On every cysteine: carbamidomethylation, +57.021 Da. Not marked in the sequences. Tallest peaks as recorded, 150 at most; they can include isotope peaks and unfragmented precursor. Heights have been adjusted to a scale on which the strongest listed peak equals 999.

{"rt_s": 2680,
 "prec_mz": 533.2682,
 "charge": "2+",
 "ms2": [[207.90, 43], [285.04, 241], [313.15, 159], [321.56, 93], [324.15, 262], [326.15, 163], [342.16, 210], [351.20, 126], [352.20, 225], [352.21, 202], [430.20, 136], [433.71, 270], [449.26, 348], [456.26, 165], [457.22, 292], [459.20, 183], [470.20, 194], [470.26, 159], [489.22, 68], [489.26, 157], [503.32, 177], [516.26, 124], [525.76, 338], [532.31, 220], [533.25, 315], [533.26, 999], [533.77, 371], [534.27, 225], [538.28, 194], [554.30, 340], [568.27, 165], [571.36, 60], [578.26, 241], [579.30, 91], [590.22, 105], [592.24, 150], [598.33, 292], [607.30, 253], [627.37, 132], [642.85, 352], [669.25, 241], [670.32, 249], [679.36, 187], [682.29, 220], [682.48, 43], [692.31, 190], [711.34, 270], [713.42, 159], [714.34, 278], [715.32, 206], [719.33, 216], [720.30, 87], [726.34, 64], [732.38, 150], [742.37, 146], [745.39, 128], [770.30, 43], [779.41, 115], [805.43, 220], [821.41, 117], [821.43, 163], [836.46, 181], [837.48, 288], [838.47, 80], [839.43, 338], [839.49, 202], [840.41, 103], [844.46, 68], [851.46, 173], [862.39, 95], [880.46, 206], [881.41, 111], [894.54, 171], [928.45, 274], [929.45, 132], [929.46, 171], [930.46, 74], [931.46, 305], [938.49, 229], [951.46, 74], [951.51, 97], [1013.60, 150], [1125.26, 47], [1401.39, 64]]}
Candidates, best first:
- HWYLDFGK (prob. 90%)
Modifications: none
Formula: C53H68N12O12
Precursor mass error: +13.0 ppm
Backbone bonds with an ion: 5 of 7
Source protein: Methionine--tRNA ligase (metG, A0ABY6HJV0)
Position in protein: 191-198
Measured neutral mass: 1064.522 Da
Residues the ladder does not order: L4-D5, G7-K8
Fragment assignments:
324.15	b2
351.20	y3
533.26	precursor^2
579.30	y5
715.32	b5
742.37	y6
862.39	b6
928.45	y7
929.46	y7 iso1
930.46	y7 iso2

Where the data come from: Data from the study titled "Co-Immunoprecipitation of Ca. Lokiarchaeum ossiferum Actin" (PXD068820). The sample is from Candidatus Lokiarchaeum ossiferum. Conditions of this sample: material: formaldehyde-crosslinked cell lysate; treatment: IgG beads (control); extract: immunoprecipitation, on-bead digest. The proteins were cleaved with trypsin. Which instrument? timsTOF HT.